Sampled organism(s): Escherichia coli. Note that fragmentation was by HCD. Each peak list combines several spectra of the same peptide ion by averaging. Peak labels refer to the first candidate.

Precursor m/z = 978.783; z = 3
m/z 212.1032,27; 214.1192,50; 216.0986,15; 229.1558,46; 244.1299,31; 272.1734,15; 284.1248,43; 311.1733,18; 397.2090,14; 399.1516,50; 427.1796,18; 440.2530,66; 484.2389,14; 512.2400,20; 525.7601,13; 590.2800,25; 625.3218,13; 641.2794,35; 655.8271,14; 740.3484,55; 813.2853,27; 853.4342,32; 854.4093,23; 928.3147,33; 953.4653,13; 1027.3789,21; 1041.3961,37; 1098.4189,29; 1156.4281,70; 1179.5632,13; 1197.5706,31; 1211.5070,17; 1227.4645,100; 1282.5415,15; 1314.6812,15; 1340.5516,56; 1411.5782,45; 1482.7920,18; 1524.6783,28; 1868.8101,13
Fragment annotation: 212.10: int(NP); 214.12: b2; 216.10: int(NT); 284.12: int(PAD); 311.17: b3; 399.15: int(PADD); 512.24: int(PADDI); 641.28: int(PADDIE); 813.29: y4; 928.31: y5; 953.47: b9; 1041.40: y6; 1156.43: y7; 1227.46: y8; 1340.55: y9; 1411.58: y10; 1524.68: y11; 1868.81: y14
Peptide call: VNPADDIEVINTELALADLDTC[Glutathione]ER (0.99)
PTMs: glutathionylation on C22
Chemical formula: C120H196N32O49S2
Monoisotopic mass: 2933.3270 Da
Bond coverage: 12 of 23
Species: Escherichia coli
Order taken from the database: V1-N2, A4-V9, N11-E13, T21-R24